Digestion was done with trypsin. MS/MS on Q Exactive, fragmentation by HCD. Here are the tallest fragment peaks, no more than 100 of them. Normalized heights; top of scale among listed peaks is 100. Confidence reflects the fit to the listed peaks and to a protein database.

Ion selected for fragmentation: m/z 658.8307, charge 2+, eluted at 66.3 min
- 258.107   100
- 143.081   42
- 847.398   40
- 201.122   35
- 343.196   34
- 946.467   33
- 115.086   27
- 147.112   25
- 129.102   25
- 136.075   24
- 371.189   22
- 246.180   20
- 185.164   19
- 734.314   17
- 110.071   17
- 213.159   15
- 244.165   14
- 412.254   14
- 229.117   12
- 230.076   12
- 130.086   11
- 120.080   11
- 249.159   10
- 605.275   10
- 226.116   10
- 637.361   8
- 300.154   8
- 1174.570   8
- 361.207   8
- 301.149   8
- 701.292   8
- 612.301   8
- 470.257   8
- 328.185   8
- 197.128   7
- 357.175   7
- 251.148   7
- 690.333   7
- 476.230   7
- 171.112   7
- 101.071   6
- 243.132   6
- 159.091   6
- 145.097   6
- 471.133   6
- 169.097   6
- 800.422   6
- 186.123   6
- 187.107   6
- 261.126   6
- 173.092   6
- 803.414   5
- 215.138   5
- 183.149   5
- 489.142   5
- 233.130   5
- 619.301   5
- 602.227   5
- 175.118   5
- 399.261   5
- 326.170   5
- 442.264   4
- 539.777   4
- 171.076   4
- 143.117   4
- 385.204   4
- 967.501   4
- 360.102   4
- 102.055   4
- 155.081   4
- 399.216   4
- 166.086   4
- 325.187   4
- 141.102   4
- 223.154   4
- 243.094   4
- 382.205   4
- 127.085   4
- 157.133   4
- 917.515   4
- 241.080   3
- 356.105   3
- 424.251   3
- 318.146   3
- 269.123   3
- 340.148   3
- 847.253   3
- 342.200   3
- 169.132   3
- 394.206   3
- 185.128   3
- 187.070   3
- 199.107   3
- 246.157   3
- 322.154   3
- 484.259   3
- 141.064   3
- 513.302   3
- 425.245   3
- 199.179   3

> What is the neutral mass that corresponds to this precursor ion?
1315.647 Da, i.e. (m/z − 1.00728) × 2.

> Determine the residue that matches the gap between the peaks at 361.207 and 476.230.
The gap amounts to 115.023; the matching residue is aspartate (D) at residue mass 115.027.

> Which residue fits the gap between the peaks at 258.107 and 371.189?
Gap of 113.082 observed, consistent with residue mass 113.084 for leucine or isoleucine (L/I).

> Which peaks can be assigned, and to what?
ion	m/z
y1	147.112
y2	246.180
y3	361.207
y4	476.230
y5	605.275
y6	734.314
y7	847.398
y8	946.467
y10	1174.570
b2	143.081
b3	258.107
b4	371.189
b5	470.257
y1-H2O	129.102
y1-NH3	130.086
y3-H2O	343.196
a2	115.086
a5	442.264
internal IV-CO	185.164
internal AD	187.070
internal DI-CO	201.122
internal IV	213.159
internal LE-CO	215.138
internal DI	229.117
internal LE	243.132
internal ADI	300.154
internal DIV	328.185
internal VLE	342.200
internal EDD	360.102
internal EEDD	489.142
imm(E)	102.055

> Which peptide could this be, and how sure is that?
AADIVLEEDDVK (0.99)